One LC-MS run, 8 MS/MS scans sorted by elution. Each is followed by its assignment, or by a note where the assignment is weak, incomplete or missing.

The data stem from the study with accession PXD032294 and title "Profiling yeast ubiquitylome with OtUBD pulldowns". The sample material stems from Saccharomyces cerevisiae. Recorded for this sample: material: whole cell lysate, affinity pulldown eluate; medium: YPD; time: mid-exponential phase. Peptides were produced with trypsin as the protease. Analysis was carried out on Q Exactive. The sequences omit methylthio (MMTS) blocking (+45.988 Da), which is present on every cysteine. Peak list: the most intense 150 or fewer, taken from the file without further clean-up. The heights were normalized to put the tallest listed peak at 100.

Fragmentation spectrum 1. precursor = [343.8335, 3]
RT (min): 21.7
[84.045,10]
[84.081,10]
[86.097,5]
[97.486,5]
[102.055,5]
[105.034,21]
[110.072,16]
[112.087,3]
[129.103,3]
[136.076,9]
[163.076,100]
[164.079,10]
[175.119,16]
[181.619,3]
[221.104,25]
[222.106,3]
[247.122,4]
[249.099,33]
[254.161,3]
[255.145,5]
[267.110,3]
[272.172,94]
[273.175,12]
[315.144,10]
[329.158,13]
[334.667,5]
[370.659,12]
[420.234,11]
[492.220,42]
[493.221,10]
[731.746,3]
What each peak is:
175.12 y1
272.17 y2
267.11 b2
254.16 y2-H2O
255.15 y2-NH3
249.10 b2-H2O
370.66 b6-H2O^2
102.06 a1
329.16 int. GRD
492.22 int. YGRD
84.05 imm E-H2O
110.07 imm H
112.09 imm R-NH3
136.08 imm Y
273.18 y2 iso1
493.22 int. YGRD iso1
Sequences that fit: {"EHYGRDPR": "probable"}

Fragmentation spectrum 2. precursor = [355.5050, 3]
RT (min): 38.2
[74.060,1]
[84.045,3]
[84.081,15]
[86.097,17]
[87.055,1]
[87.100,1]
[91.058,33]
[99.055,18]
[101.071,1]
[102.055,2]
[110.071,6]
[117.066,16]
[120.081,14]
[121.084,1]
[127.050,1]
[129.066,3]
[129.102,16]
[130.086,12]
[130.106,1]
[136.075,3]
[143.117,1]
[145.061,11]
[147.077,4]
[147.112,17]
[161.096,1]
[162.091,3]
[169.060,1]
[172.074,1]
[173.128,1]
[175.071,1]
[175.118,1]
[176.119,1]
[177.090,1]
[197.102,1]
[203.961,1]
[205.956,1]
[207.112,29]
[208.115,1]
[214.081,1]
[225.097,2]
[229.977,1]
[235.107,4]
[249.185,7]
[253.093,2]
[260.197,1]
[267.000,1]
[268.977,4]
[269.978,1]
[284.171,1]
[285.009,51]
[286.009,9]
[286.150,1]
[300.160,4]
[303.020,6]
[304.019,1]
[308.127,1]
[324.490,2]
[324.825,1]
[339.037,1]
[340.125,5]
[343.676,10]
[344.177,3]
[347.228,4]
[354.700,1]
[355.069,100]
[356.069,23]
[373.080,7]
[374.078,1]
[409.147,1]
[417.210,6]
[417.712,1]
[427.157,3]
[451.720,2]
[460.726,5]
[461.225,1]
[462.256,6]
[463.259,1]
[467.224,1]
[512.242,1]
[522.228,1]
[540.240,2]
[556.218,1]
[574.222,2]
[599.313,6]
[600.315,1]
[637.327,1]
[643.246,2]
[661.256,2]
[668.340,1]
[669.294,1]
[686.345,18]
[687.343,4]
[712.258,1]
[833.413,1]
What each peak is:
147.11 y1
74.06 y1^2
260.20 y2
347.23 y3
462.26 y4
599.31 y5
300.16 y5^2
686.35 y6
343.68 y6^2
833.41 y7
417.21 y7^2
460.73 y8^2
145.06 b2
129.10 y1-H2O
130.09 y1-NH3
668.34 y6-H2O
451.72 y8-H2O^2
127.05 b2-H2O
214.08 b3-H2O
117.07 a2
340.13 int. SHD
427.16 int. SHDS
84.08 imm K-NH3
86.10 imm L/I
110.07 imm H
120.08 imm F
87.10 imm L/I iso1
121.08 imm F iso1
130.11 y1-H2O iso1
344.18 y6^2 iso1
417.71 y7^2 iso1
461.23 y8^2 iso1
463.26 y4 iso1
600.32 y5 iso1
687.34 y6 iso1
Sequences that fit: {"GSSFSHDSIK": "confident"}

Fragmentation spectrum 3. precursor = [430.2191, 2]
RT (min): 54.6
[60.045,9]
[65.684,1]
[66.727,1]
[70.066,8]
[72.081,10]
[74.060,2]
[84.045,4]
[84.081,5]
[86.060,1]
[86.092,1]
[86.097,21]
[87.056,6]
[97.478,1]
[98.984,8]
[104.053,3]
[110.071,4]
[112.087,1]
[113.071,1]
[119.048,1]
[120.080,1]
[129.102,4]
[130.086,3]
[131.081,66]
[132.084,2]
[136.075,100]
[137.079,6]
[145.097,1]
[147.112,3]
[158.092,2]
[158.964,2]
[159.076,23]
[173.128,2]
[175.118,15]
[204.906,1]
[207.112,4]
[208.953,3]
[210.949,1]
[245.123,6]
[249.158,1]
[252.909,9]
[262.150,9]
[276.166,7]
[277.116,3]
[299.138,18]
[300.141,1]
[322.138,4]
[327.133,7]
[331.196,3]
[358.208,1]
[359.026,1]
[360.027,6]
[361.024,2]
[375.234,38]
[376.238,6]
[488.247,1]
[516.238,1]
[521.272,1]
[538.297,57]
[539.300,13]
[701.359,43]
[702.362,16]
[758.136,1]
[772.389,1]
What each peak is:
175.12 y1
262.15 y2
375.23 y3
538.30 y4
701.36 y5
772.39 y6
159.08 b2
322.14 b3
158.09 y1-NH3
245.12 y2-NH3
358.21 y3-NH3
521.27 y4-NH3
60.05 a1
131.08 a2
299.14 int. YY-CO
327.13 int. YY
86.10 imm L/I
112.09 imm R-NH3
136.08 imm Y
132.08 a2 iso1
137.08 imm Y iso1
300.14 int. YY-CO iso1
376.24 y3 iso1
539.30 y4 iso1
702.36 y5 iso1
Sequences that fit: {"SAYYLSR": "confident"}

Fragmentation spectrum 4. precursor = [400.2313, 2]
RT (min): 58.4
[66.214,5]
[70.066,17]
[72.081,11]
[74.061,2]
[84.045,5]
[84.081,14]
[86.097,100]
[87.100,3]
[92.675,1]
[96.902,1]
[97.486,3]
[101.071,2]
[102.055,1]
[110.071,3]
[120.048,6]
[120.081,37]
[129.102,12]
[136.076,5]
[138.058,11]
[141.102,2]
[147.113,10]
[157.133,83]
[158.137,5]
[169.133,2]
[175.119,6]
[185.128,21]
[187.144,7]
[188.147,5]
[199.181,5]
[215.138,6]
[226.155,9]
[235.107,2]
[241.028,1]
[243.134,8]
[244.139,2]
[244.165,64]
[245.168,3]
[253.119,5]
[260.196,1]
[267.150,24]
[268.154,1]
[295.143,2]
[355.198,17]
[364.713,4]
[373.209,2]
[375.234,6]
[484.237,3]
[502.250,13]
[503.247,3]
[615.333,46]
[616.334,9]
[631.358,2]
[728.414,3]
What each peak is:
147.11 y1
244.17 y2
373.21 y3
502.25 y4
615.33 y5
728.41 y6
364.71 y6^2
185.13 b2
129.10 y1-H2O
226.16 y2-H2O
355.20 y3-H2O
484.24 y4-H2O
157.13 a2
215.14 int. LE-CO
243.13 int. LE
70.07 imm P
84.05 imm E-H2O
84.08 imm K-NH3
86.10 imm L/I
102.06 imm E
87.10 imm L/I iso1
158.14 a2 iso1
244.14 int. LE iso1
245.17 y2 iso1
616.33 y5 iso1
Sequences that fit: {"ALLEEPK": "confident"}

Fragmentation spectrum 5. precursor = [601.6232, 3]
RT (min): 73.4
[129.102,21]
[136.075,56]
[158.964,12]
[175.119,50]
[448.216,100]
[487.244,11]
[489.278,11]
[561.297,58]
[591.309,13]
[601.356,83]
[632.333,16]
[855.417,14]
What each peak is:
175.12 y1
448.22 y4
561.30 y5
632.33 y6
591.31 b5
855.42 b7
136.08 imm Y
Sequences that fit: {"KGEIYTYGDGSAISADR": "probable"}

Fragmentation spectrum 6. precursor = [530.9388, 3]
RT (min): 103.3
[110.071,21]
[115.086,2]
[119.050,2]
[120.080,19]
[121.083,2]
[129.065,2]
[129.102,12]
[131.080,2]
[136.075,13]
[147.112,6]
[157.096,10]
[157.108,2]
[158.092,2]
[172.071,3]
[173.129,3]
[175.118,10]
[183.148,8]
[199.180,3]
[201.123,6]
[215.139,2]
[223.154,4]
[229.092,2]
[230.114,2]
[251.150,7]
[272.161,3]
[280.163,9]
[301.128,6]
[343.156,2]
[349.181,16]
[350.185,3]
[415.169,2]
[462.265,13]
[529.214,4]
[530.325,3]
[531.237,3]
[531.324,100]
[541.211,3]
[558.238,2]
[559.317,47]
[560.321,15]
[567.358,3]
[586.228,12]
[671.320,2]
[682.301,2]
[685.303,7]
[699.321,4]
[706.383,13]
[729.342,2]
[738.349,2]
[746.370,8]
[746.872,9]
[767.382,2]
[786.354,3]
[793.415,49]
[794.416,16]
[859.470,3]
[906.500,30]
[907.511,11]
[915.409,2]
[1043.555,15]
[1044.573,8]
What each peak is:
175.12 y1
349.18 y3
462.27 y4
559.32 y5
280.16 y5^2
706.38 y6
793.42 y7
906.50 y8
1043.56 y9
746.37 y13^2
157.10 b2
685.30 b6
343.16 b6^2
157.11 y1-H2O
158.09 y1-NH3
129.10 a2
172.07 int. GN
173.13 int. IS-CO
201.12 int. IS
223.15 int. HI-CO
229.09 int. NN
251.15 int. HI
301.13 int. YH
415.17 int. NYH
529.21 int. NNYH
110.07 imm H
120.08 imm F
136.08 imm Y
121.08 imm F iso1
350.19 y3 iso1
560.32 y5 iso1
746.87 y13^2 iso1
794.42 y7 iso1
907.51 y8 iso1
Sequences that fit: {"VGNNYHISFPISSR": "confident"}

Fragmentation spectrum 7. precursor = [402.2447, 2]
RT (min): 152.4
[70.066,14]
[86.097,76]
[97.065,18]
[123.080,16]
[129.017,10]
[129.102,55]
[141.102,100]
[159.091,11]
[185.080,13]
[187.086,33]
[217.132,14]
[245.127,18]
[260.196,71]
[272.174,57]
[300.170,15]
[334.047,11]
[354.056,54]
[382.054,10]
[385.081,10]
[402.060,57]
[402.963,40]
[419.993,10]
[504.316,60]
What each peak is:
260.20 y2
504.32 y4
300.17 b3
129.10 y1-H2O
272.17 a3
86.10 imm L/I
Sequences that fit: {"KGNMILK": "likely"}

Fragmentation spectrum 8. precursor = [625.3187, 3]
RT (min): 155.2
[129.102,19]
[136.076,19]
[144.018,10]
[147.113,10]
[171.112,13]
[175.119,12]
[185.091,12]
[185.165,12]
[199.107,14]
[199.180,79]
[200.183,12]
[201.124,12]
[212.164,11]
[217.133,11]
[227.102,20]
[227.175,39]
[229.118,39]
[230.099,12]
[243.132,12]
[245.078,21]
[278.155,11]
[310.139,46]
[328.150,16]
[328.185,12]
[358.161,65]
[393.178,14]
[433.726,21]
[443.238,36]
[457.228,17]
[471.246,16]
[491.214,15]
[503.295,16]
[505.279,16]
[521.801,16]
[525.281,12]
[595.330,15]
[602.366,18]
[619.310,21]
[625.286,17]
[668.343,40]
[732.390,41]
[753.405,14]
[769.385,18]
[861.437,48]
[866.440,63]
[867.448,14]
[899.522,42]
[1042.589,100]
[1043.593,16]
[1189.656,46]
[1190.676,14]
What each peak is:
147.11 y1
278.16 y2
505.28 y4
668.34 y5
769.39 y6
866.44 y7
433.73 y7^2
619.31 b5
732.39 b6
861.44 b7
129.10 y1-H2O
491.21 int. LDDF
136.08 imm Y
867.45 y7 iso1
Sequences that fit: {"KLDDFIEFPTYLNMK": "confident"}